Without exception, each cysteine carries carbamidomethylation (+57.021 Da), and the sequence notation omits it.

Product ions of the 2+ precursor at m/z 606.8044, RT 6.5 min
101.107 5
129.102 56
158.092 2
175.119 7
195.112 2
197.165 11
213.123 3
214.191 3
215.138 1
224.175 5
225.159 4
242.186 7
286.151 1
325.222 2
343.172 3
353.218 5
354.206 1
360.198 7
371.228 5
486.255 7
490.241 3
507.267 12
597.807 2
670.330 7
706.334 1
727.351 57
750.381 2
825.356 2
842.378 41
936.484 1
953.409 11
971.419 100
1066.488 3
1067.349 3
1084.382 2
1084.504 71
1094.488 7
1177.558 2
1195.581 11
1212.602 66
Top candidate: KLEDGYFGGAR
Certainty: very strong, 99%
PTMs: none | Backbone bonds with an ion: 8 of 10
Assignments: a1+ at 101.107; y1-NH3+ at 158.092; y1+ at 175.119; a2+ at 214.191; b2-H2O+ at 224.175; b2-NH3+ at 225.159; b2+ at 242.186; y3-NH3+ at 286.151; y4-NH3+ at 343.172; b3-H2O+ at 353.218; b3-NH3+ at 354.206; y4+ at 360.198; b3+ at 371.228; b4+ at 486.255; y5-NH3+ at 490.241; y5+ at 507.267; y6+ at 670.330; b6+ at 706.334; y7+ at 727.351; y8-NH3+ at 825.356; y8+ at 842.378; y9-H2O+ at 953.409; y9+ at 971.419; y10-H2O+ at 1066.488; y10+ at 1084.504; precursor+ at 1212.602

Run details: The study provides deep-scale proteomes of cell lines used in SARS-CoV-2 research (Calu-3, Caco-2, ACE2-transfected A549 and Vero E6) and follows proteome changes in Vero E6 cells on viral infection. It also builds spectral libraries for DIA and PRM assays of SARS-CoV-2 proteins. Digestion protease: trypsin. MS instrument: Orbitrap Fusion Lumos.